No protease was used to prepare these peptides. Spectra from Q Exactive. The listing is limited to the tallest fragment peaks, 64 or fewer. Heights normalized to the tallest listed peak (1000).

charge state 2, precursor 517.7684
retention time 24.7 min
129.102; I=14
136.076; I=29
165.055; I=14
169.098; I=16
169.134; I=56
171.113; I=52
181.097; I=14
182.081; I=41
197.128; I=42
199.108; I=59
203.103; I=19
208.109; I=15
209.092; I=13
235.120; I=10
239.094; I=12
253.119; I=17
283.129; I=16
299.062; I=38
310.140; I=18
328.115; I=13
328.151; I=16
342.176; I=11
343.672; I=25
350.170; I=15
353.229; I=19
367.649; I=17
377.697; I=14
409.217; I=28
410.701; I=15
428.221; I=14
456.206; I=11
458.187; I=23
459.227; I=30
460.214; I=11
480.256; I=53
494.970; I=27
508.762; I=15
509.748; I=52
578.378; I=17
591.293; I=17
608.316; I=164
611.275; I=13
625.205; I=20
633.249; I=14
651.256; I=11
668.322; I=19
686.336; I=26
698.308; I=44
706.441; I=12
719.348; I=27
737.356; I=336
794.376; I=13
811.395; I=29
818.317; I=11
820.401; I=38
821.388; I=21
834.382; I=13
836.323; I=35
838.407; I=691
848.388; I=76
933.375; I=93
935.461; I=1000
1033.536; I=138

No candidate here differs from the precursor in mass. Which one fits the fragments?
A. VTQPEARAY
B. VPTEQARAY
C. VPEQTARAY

Best fit: B
Matched b and y fragment ions: 5 for A, 9 for B and 7 for C.

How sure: 99%
What each peak is:
| m/z | ion |
|---|---|
| 182.081 | y1 |
| 253.119 | y2 |
| 409.217 | y3 |
| 480.256 | y4 |
| 608.316 | y5 |
| 737.356 | y6 |
| 838.407 | y7 |
| 935.461 | y8 |
| 197.128 | b2 |
| 591.293 | y5-NH3 |
| 719.348 | y6-H2O |
| 820.401 | y7-H2O |
| 821.388 | y7-NH3 |
| 410.701 | y7-H2O²⁺ |
| 459.227 | y8-H2O²⁺ |
| 169.134 | a2 |
| 508.762 | precursor-H2O²⁺ |
| 171.113 | int PT-CO |
| 181.097 | int PT-H2O |
| 199.108 | int PT |
| 310.140 | int PTE-H2O |
| 328.151 | int PTE |
| 456.206 | int PTEQ |
| 136.076 | immonium Y |